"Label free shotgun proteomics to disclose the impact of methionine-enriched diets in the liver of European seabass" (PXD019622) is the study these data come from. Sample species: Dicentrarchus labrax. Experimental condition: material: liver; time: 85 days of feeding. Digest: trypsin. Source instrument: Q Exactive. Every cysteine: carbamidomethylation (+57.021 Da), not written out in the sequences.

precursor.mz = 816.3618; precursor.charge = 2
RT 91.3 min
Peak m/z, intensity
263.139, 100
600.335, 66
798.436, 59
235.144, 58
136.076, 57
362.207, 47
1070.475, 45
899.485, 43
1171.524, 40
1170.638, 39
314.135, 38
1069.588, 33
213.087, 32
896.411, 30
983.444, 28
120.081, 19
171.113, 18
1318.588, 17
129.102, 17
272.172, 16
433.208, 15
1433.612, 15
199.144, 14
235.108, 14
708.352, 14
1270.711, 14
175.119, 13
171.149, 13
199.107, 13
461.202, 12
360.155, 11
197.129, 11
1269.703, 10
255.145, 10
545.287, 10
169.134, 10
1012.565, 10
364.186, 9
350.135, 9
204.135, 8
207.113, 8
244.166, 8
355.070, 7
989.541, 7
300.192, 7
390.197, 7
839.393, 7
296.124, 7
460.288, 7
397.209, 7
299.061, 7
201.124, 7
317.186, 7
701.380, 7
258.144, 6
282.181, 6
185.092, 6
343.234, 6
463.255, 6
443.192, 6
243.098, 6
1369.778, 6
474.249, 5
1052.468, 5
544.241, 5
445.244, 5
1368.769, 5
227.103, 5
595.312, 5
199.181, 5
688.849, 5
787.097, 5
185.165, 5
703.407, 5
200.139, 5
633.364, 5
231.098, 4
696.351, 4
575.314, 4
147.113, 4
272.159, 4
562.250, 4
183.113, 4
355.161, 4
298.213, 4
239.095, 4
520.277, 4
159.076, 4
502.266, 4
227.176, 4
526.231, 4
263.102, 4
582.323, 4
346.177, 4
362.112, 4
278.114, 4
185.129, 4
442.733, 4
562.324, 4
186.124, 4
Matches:
* TPDFTSSGMYAAMPR: 0.99
Modified residues: none
Bond coverage: 12 of 14
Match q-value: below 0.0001
Neutral mass: 1630.709 Da
Explained peaks: {"Imm-F": 120.08, "Imm-Y": 136.08, "a2": 171.11, "y1": 175.12, "b2": 199.11, "y2-NH3": 255.15, "y2": 272.17, "b3-H2O": 296.12, "b3": 314.14, "internal PDF": 360.16, "a4": 433.21, "b4-H2O": 443.19, "b4": 461.20, "y4": 474.25, "b5-H2O": 544.24, "y5": 545.29, "b5": 562.25, "y6": 708.35, "y7": 839.39, "y8": 896.41, "y9": 983.44, "y10-H2O": 1052.47, "y10": 1070.48, "y11": 1171.52, "y12": 1318.59, "y13": 1433.61}
Probable second peptide in the scan: YVVVTGITPTPLGEGK (2+, m/z 815.96): y1 147.11, y2 204.14, b2 263.14, b3 362.21, y4 390.20, b5 562.32, y6 600.34, y7 701.38, y8 798.44, y9 899.49, y10 1012.57, y11 1069.59, y12 1170.64, y13 1269.70, y14 1368.77